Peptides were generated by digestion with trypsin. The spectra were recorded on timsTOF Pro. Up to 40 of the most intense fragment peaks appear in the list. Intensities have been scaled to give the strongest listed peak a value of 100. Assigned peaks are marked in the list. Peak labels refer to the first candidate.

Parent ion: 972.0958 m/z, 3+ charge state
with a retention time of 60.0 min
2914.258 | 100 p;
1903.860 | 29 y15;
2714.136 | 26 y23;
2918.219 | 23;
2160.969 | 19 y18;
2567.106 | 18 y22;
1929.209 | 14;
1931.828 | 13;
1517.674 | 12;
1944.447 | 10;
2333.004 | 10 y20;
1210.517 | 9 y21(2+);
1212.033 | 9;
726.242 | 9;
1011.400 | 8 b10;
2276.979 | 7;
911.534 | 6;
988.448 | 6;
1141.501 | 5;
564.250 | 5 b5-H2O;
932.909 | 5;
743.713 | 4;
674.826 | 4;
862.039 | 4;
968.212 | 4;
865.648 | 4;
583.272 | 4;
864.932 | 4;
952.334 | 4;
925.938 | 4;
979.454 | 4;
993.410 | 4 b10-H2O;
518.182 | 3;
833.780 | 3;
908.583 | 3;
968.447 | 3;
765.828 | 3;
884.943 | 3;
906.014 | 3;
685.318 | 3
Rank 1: SLM[Oxidation]FSGDGEAPC[Carbamidomethyl]C[Carbamidomethyl]MQDNYRPPQPLK, 90%
Modified residues: oxidation on M3, carbamidomethylation on C12 and carbamidomethylation on C13 | Elemental formula: C122H188N34O41S4 | Monoisotopic mass: 2913.2554 Da | Explained intensity: 55% | Bond coverage: 6 of 24 | Order not shown by the fragments: S1-L2, G6-D7, G8-A10, P11-K25